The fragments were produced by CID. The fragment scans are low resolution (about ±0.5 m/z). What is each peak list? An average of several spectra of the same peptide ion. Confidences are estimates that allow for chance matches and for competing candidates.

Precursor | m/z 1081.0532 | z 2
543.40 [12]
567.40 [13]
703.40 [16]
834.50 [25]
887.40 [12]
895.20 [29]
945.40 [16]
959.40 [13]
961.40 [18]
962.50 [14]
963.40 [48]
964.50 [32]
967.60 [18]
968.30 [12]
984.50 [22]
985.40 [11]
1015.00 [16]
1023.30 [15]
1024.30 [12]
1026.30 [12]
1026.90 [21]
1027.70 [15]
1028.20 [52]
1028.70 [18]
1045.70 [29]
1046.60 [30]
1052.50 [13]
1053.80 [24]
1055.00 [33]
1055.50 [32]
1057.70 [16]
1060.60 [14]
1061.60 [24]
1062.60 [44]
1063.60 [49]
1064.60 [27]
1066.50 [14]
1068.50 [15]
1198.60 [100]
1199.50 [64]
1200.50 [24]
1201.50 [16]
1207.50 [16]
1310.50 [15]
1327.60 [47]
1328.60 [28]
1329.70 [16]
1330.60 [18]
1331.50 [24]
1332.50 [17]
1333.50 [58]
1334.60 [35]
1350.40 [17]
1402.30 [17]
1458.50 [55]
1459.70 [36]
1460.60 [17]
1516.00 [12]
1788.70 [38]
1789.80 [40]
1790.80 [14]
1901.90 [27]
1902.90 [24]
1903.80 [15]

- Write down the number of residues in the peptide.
  The peptide is 18 residues long.

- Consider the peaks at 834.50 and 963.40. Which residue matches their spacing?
  Subtraction gives 128.90, which matches the residue mass of glutamate (E) (129.04).

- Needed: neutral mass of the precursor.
  With 1.00728 as the proton mass, (m/z − 1.00728) × 2 = 2160.092 Da.

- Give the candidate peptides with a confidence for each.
  1. NLQLLMDRVDEMSQDIIK, probability 99%

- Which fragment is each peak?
    703.40 y6
  834.50 y7
  945.40 y8-H2O
  963.40 y8
  964.50 y8 isotope
  967.60 y16++ or b8-NH3
  984.50 b8
  985.40 b8 isotope
  1066.50 b9-NH3
  1198.60 b10
  1199.50 b10 isotope
  1310.50 b11-NH3
  1327.60 b11
  1328.60 b11 isotope
  1333.50 y11
  1334.60 y11 isotope
  1458.50 b12
  1459.70 b12 isotope
  1788.70 b15
  1789.80 b15 isotope
  1901.90 b16
  1902.90 b16 isotope